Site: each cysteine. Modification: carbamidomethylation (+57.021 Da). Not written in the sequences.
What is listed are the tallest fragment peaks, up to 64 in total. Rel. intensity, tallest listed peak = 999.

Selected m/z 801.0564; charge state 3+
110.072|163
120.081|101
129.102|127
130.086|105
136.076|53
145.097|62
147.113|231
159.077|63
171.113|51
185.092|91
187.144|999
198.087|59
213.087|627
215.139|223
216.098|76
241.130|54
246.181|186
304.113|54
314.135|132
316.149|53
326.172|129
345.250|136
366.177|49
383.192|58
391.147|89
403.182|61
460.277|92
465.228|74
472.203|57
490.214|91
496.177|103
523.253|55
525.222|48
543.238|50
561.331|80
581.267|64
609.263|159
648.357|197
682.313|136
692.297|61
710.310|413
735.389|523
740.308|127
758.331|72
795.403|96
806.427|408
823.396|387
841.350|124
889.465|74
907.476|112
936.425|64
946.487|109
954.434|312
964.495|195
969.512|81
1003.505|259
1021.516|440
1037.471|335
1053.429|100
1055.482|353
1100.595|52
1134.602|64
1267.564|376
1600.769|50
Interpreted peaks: 147.113: y1; 246.181: y2; 345.250: y3; 460.277: y4; 648.357: y6; 735.389: y7; 806.427: y8; 907.476: y9; 964.495: y10; 1021.516: y11; 1134.602: y12; 215.139: b2; 710.310: b6; 823.396: b7; 954.434: b8; 1055.482: b9; 1267.564: b11; 129.102: y1-H2O; 130.086: y1-NH3; 889.465: y9-H2O; 946.487: y10-H2O; 1003.505: y11-H2O; 692.297: b6-H2O; 936.425: b8-H2O; 1037.471: b9-H2O; 682.313: b12-NH3 2+; 187.144: a2; 795.403: a7; 159.077: int. GT; 171.113: int. LG; 185.092: int. PD-CO; 198.087: int. GGT-H2O; 213.087: int. PD; 216.098: int. GGT; 304.113: int. STD; 314.135: int. TPD; 316.149: int. TDV; 326.172: int. PDL; 366.177: int. DHI; 383.192: int. PDLG; 391.147: int. SSTD; 403.182: int. STDV; 472.203: int. INED; 496.177: int. NEDH; 110.072: imm H
Shortlist:
  TINEDHIMTPDLGGTASSTDVVK	confident
Mods: none
Chemical formula: C100H165N27O39S
Calculated mass: 2400.1479 Da
Explained intensity: 86%
Cleavages seen: 16 of 22
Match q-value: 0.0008
Observed mass: 2400.147 Da
Order not shown by the fragments: T1-I2, N3-H6, P10-D11, S18-T19

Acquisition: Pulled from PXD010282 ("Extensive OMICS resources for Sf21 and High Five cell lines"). Species listed for the study: Spodoptera frugiperda and Trichoplusia ni. Sample details: strain: Sf21; material: cells; extract: tryptic peptides, high pH reversed-phase prefractionated; method: MaxQuant Andromeda peak list, HCD FTMS. For digestion, trypsin was used. Fragments with a clear isotope pattern were recalculated as singly charged ions.